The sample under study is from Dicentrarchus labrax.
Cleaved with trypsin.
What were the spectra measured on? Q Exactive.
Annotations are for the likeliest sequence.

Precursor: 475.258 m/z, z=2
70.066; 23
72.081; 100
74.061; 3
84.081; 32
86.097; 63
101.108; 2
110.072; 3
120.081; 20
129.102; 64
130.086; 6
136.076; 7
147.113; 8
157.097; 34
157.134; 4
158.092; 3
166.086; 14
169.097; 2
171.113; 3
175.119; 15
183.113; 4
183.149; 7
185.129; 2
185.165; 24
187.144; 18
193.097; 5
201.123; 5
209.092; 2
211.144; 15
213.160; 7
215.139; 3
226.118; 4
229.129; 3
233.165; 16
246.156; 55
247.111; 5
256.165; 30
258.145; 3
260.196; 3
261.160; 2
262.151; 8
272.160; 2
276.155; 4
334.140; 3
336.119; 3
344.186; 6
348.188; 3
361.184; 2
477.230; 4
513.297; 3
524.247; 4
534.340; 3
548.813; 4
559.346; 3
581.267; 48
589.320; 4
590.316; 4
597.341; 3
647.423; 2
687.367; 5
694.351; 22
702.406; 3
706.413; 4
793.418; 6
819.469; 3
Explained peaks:
72.081 → immonium V
129.102 → a(2)
86.097 → immonium L/I
246.156 → y(2)
581.267 → y(5)
157.097 → b(2)
256.165 → b(3)
185.165 → int VI-CO
694.351 → y(6)
175.119 → y(1)
213.160 → int VI
136.076 → immonium Y
793.418 → y(7)
524.247 → y(4)
158.092 → y(1)-NH3
336.119 → int GYD
229.129 → y(2)-NH3
171.113 → int IG
361.184 → y(3)
Potential peptides: {"GVVIGYDAR": "99%"}
Theoretical neutral mass: 948.5029 Da
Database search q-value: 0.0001
From protein: Phosphoglucomutase 2 (pgm2, A0A8C4IV70)